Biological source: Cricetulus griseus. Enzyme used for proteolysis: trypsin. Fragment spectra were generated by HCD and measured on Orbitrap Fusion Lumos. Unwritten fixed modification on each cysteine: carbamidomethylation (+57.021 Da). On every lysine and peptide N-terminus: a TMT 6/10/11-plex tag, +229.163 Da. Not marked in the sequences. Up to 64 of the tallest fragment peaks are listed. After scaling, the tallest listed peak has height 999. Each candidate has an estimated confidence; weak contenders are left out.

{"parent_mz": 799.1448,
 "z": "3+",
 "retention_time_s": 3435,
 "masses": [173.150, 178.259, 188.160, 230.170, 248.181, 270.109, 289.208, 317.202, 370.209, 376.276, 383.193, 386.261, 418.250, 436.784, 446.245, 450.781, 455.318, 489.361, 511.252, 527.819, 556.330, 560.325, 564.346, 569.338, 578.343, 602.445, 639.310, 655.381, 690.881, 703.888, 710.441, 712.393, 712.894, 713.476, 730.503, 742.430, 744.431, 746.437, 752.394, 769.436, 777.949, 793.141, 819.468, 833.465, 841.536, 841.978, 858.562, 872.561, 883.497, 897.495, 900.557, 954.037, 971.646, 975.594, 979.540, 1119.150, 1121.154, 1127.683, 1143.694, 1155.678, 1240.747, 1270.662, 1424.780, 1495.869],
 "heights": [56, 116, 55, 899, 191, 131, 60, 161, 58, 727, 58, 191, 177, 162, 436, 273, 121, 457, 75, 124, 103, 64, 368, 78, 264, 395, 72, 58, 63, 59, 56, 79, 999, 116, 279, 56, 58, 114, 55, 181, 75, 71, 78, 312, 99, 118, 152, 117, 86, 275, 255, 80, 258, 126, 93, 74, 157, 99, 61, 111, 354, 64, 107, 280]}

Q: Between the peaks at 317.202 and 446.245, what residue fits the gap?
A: Observed difference: 129.043. Matching residue: glutamate (E). Residue mass: 129.043.

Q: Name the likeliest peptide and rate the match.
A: SEPKPGTPGDLQQLIK
P(correct): 99%

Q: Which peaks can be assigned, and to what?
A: 230.170 [cleaved tag], 270.109 [internal PGD], 289.208 [a1], 317.202 [b1], 370.209 [internal LQQ], 376.276 [y1], 383.193 [internal PGDL], 418.250 [a2], 446.245 [b2], 450.781 [b4 2+], 455.318 [internal PK], 489.361 [y2], 511.252 [internal PGDLQ], 527.819 [b6 2+], 569.338 [b7-H2O 2+], 578.343 [b7 2+], 602.445 [y3], 639.310 [internal PGDLQQ], 655.381 [b9 2+], 703.888 [b10-H2O 2+], 710.441 [internal PKPGT], 712.894 [b10 2+], 713.476 [y4-NH3], 730.503 [y4], 769.436 [b11 2+], 793.141 [precursor-H2O 3+], 833.465 [b12 2+], 841.536 [y5-NH3], 858.562 [y5], 872.561 [a4], 897.495 [b13 2+], 900.557 [b4], 954.037 [b14 2+], 971.646 [y6], 975.594 [y14 2+], 1127.683 [a7], 1143.694 [y8], 1155.678 [b7], 1240.747 [y9], 1424.780 [b10], 1495.869 [y12]

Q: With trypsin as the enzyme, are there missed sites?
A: Missed cleavages: none.

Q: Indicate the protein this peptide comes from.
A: DNA/RNA helicase, DEAD/DEAH box type containing protein (H671_4g13156, A0A061I2H3), residues 194 to 209 (shared; other genes: 3).

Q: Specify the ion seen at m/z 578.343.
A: It is b7 2+ at m/z 578.343: the first 7 residues (SEPKPGT), charge 2+.

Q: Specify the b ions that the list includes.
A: b1, b2, b4, b6, b7, b9, b10, b11, b12, b13 and b14.